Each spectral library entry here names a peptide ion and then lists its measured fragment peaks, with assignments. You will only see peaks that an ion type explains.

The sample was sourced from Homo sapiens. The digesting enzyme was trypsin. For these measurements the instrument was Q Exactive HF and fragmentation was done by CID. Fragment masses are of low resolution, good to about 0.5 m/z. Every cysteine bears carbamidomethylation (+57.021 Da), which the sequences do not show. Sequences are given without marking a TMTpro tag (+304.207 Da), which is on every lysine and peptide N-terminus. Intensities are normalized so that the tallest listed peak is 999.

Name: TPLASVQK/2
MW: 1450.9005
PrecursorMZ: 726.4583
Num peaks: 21
378.26 87 a1
406.22 499 b1
451.34 300 y1
452.28 76 y1 13C
561.44 59 y2-H2O
562.33 68 y2-NH3
579.34 155 y2
580.23 57 y2 13C
616.36 99 b3
617.36 49 b3 13C
678.42 103 y3
687.42 199 b4
717.57 283 parent-H2O²⁺
765.46 235 y4
774.42 71 b5
836.50 178 y5
855.56 70 b6-H2O
873.48 128 b6
1001.55 174 b7
1046.66 999 y7
1047.63 155 y7 13C
Match probability: 99%

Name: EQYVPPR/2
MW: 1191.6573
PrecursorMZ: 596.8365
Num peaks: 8
369.23 169 y3
434.27 179 b1
544.37 207 b2-H2O
588.03 999 parent-H2O²⁺
725.42 177 b3
742.38 60 y6-NH3
759.43 180 y6
824.41 396 b4
Match probability: 95%